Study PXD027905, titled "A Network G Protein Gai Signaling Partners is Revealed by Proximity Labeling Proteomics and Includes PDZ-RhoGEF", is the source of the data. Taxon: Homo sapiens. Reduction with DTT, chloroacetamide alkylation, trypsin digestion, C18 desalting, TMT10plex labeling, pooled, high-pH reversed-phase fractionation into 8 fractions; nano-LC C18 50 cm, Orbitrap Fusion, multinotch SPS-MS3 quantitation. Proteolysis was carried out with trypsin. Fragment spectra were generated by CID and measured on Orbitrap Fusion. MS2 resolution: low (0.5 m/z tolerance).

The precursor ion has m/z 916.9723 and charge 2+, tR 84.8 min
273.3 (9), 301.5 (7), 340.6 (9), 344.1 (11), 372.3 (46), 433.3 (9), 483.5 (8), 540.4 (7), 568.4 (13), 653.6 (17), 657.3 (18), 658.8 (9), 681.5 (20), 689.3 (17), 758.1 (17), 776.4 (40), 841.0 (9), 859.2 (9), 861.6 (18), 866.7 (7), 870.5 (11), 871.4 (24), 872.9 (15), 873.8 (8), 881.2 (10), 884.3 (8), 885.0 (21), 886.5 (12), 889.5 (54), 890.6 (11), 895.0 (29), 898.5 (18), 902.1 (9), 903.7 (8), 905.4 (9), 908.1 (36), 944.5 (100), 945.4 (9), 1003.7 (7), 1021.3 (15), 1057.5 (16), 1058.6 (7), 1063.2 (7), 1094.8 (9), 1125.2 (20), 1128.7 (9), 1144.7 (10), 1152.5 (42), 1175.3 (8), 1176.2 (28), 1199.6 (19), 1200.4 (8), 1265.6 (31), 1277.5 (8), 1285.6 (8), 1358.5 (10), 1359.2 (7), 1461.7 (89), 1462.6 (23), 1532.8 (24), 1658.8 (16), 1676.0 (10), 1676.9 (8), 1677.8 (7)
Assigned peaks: 776.4 is y7; 905.4 is y8; 1152.5 is y10; 1265.6 is y11; 1461.7 is y13; 1532.8 is y14; 372.3 is b2; 568.4 is b4; 681.5 is b5; 1057.5 is b8; 1128.7 is b9; 1199.6 is b10; 1658.8 is b14; 758.1 is y14-H2O++; 273.3 is a1; 344.1 is a2; 540.4 is a4; 908.1 is parent-H2O++; 1058.6 is b8 isotope; 1462.6 is y13 isotope
Suggested sequence: (tmt)-AAPVLSC(cam)EAATQTER, confident, 99%
Mods: a TMT 6/10/11-plex tag on the N-terminus and carbamidomethylation on C7
Theoretical neutral mass: 1831.9301 Da
Protein: Endosomal transmembrane epsin interactor 1 (ENTREP1, Q15884)
Location: 286-300
Taxon: Homo sapiens
Observed mass: 1831.930 Da
Stretches of unproven order: P3-V4, S6-C7, T11-E14